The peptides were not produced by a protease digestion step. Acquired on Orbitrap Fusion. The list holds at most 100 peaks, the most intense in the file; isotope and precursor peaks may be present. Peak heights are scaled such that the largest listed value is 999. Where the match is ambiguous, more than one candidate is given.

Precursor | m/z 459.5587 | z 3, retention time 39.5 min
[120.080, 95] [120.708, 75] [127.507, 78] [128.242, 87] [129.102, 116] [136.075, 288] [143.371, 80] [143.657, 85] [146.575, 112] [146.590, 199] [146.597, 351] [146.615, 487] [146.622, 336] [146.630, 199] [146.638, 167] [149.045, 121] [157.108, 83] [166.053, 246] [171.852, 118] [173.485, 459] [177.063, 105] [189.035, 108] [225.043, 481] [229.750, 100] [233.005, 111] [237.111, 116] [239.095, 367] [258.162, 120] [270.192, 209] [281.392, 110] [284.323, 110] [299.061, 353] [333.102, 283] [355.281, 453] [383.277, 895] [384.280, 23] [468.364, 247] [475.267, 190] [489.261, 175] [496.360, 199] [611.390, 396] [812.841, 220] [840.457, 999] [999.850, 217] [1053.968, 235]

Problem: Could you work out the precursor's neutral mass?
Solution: The neutral mass is 1375.654 Da, from (m/z − 1.00728) × 3.

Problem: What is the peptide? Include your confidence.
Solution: RILLDNDHYAM(+15.99)
How sure: almost certain, 99%
Competing matches: none

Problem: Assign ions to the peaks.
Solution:
ion	m/z
y1	166.053
b2	270.192
b3	383.277
b4	496.360
b5	611.390
b7	840.457
b8^2	489.261
a3	355.281
a4	468.364
Y immonium	136.075
b3 iso1	384.280

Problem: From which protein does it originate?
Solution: Lon protease homolog 2, peroxisomal (LONP2, Q86WA8), residues 336 to 346.

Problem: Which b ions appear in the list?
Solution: b2, b3, b4, b5, b7 and b8.